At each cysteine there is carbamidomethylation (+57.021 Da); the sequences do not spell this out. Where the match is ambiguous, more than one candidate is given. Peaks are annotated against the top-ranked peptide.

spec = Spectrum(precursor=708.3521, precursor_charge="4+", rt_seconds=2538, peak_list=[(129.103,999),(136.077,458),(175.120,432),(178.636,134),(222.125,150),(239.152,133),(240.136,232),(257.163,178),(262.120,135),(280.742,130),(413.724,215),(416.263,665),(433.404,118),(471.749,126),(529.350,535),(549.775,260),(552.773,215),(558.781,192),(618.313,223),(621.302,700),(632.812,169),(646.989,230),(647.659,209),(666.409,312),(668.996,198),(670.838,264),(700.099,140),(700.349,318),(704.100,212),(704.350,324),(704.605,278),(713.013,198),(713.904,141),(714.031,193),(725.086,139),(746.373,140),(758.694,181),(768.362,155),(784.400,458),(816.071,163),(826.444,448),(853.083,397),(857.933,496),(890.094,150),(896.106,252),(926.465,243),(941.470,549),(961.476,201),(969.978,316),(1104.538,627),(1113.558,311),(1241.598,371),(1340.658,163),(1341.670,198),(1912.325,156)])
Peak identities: 175.120: y1; 416.263: y4; 529.350: y5; 666.409: y6; 826.444: y7; 413.724: y7^2; 941.470: y8; 1104.538: y9; 552.773: y9^2; 1241.598: y10; 621.302: y10^2; 1340.658: y11; 670.838: y11^2; 784.400: y13^2; 857.933: y14^2; 926.465: y15^2; 969.978: y16^2; 646.989: y16^3; 1113.558: y19^2; 816.071: y21^3; 257.163: b2; 558.781: b10^2; 668.996: b17^3; 853.083: b22^3; 239.152: b2-18; 240.136: b2-17; 961.476: b9-18; 549.775: b10-18^2; 704.100: precursor-17^4; 262.120: internal FN; 136.077: imm. Y; 704.350: precursor-17^4 13C; 704.605: precursor-17^4 13C2; 1341.670: y11 13C
Top candidate: KQQGYSTVSHFNIVHYDCHLAAVR - near certain
Mods: only the fixed ones
Chemical formula: C125H188N38O36S
Calculated monoisotopic mass: 2829.3769 Da
Precursor error: +0.8 ppm
Share of listed intensity explained: 72%
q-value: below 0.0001
Neutral mass: 2829.379 Da
Residues whose order the peaks leave open: K1-Q2, G4-Y5, S6-V8, N12-I13

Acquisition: Proteins were proteolysed with trypsin. For these measurements the instrument was Orbitrap Exploris 480 and fragmentation was done by HCD.